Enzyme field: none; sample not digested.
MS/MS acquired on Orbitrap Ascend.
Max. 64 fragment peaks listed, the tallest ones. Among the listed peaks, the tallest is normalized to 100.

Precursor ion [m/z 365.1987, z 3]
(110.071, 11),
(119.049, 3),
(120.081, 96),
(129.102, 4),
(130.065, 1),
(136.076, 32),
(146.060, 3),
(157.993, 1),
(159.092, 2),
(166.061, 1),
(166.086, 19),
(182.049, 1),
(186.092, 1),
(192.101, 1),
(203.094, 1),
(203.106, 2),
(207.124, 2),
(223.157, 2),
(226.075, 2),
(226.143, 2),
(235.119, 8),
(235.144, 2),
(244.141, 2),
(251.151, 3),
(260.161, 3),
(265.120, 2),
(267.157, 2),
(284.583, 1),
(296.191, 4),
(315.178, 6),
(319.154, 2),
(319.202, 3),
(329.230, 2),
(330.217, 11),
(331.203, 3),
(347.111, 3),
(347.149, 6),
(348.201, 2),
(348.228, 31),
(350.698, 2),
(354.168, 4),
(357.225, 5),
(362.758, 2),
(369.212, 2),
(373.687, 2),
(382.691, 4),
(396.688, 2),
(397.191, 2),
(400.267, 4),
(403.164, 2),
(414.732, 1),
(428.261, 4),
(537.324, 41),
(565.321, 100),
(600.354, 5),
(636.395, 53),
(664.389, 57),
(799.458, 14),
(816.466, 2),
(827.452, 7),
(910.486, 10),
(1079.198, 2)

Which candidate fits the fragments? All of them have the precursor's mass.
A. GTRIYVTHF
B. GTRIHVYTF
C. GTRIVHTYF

(B)
Matched b and y ions stand at 3 for A, 6 for B and 4 for C.

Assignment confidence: near certain
Annotation: 166.09 y1, 315.18 b3, 428.26 b4, 565.32 b5, 664.39 b6, 827.45 b7, 910.49 b8-18, 400.27 a4, 537.32 a5, 636.40 a6, 799.46 a7, 223.16 internal-IH-28, 251.15 internal-IH, 265.12 internal-YT, 110.07 Imm-H, 120.08 Imm-F, 136.08 Imm-Y